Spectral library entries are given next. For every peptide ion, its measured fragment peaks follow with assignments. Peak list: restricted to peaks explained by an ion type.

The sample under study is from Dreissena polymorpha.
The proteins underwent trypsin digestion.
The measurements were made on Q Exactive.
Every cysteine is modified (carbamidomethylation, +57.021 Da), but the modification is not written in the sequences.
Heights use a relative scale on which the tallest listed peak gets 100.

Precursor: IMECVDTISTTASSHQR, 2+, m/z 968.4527
175.119 10 y1
217.137 26 a2
232.111 5 int. CV-CO
245.132 18 b2
260.106 4 int. CV
272.071 4 int. EC-H2O
290.080 12 int. EC
374.174 13 b3
375.133 8 int. CVD
421.122 11 int. MEC
440.238 9 y3
520.191 3 int. MECV
527.268 9 y4
534.203 5 b4
614.298 16 y5
685.334 17 y6
786.380 17 y7
831.338 4 b7-H2O
849.346 3 b7
887.433 25 y8
956.451 4 y9-H2O
957.443 4 y9-NH3
974.464 100 y9
1087.545 33 y10
1188.599 39 y11
1285.608 5 y12-H2O
1303.618 71 y12
1402.696 17 y13
1562.713 13 y14
1691.756 13 y15
Assignment confidence: 0.99

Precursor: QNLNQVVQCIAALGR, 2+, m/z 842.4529
175.119 9 y1
225.098 16 b2-H2O
226.082 17 b2-NH3
228.135 12 int. NL
232.140 26 y2
243.109 37 b2
338.182 6 b3-H2O
339.165 15 b3-NH3
342.178 7 int. NLN
345.224 15 y3
356.193 18 b3
416.261 16 y4
452.226 5 b4-H2O
453.212 14 b4-NH3
470.237 13 b4
487.300 22 y5
580.285 9 b5-H2O
581.269 30 b5-NH3
600.383 9 y6
680.334 15 b6-NH3
760.418 25 y7
833.448 22 p-H2O++
871.453 8 y8-NH3
888.472 50 y8
987.540 100 y9
1086.608 47 y10
1197.637 8 y11-NH3
1214.672 27 y11
1328.709 38 y12
1441.795 16 y13
Assignment confidence: 0.99

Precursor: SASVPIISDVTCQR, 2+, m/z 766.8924
131.081 10 a2
159.076 19 b2
175.119 17 y1
183.149 38 int. PI-CO
201.123 8 int. IS
211.144 32 int. PI
228.098 56 b3-H2O
246.105 19 b3
327.166 16 b4-H2O
564.259 6 y4
594.806 6 y10++
663.325 17 y5
778.355 9 y6
865.383 30 y7
978.467 34 y8
1091.547 8 y9
1188.604 100 y10
Assignment confidence: 0.99

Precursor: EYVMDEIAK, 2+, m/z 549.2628
84.045 19 E-H2O immonium
84.081 42 K-NH3 immonium
86.097 100 L/I immonium
102.055 28 a1
104.053 25 M immonium
129.102 72 y1-H2O
130.086 13 y1-NH3
136.076 76 Y immonium
147.113 31 y1
218.150 28 y2
245.076 13 int. DE
265.118 55 a2
293.113 15 b2
331.233 13 y3
374.171 10 b3-H2O
376.116 24 int. MDE
460.275 11 y4
575.302 30 y5
706.343 56 y6
805.413 24 y7
Assignment confidence: 0.99

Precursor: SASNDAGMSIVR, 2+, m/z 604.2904
86.097 95 L/I immonium
131.081 71 a2
159.076 59 b2
175.119 60 y1
274.188 14 y2
317.110 21 int. SND
474.305 32 y4
662.366 100 y6
733.402 76 y7
848.427 46 y8
962.472 26 y9
1049.502 31 y10
Assignment confidence: 0.99

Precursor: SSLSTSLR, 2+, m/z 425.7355
60.045 6 a1
74.061 4 T immonium
86.097 100 L/I immonium
112.087 3 R-NH3 immonium
147.076 17 a2
157.061 3 b2-H2O
158.093 4 y1-NH3
173.128 12 int. SL-CO
175.072 11 b2
175.119 21 y1
201.123 6 int. SL
270.146 5 b3-H2O
271.175 3 y2-NH3
288.203 3 y2
375.237 5 y3
476.283 13 y4
563.315 42 y5
676.398 11 y6
Assignment confidence: 0.99